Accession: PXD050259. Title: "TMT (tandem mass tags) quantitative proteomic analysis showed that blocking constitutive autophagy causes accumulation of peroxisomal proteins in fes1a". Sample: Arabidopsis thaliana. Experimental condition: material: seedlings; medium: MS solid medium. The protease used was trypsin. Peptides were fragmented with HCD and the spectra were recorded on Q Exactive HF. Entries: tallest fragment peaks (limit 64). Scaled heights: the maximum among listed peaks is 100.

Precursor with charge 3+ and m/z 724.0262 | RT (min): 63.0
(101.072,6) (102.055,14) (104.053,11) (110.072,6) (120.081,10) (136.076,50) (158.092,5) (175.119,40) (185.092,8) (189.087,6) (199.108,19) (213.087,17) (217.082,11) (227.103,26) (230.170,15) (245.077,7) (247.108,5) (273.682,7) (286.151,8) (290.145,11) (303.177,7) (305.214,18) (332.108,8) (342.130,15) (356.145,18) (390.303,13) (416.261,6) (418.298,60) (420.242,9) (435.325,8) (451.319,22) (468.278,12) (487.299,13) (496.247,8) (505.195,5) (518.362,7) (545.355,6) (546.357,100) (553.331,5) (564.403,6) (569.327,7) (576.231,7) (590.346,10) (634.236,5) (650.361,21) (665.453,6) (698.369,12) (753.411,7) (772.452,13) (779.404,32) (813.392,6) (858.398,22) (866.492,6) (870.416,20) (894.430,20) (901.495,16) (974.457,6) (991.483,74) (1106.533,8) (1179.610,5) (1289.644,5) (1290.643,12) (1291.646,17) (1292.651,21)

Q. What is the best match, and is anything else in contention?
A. [+304.2071]-IQPEEYDPDEYAIQR
Estimated confidence: confident, 99%

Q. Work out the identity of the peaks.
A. 101.072 -> immonium Q, 102.055 -> immonium E, 136.076 -> immonium Y, 158.092 -> y1-NH3, 175.119 -> y1, 185.092 -> internal-DP-CO, 199.108 -> internal-PE-CO, 213.087 -> internal-DP, 217.082 -> internal-DE-CO, 227.103 -> internal-PE, 245.077 -> internal-DE, 286.151 -> y2-NH3, 303.177 -> y2, 305.214 -> tag ion, 342.130 -> internal-PDE, 356.145 -> internal-PEE, 390.303 -> a1, 416.261 -> y3, 418.298 -> b1, 487.299 -> y4, 496.247 -> y8^2, 505.195 -> internal-EYDP, 518.362 -> a2, 546.357 -> b2, 576.231 -> internal-PDEYA, 634.236 -> internal-PEEYD, 650.361 -> y5, 772.452 -> b4, 779.404 -> y6, 894.430 -> y7, 901.495 -> b5, 974.457 -> y8-NH3, 991.483 -> y8
Likely co-fragmented peptide: [+304.2071]-GLDYIYEDR, 2+, precursor 724.37. Ions: 290.145 -> y2, 590.346 -> b3, 753.411 -> b4, 858.398 -> y6, 866.492 -> b5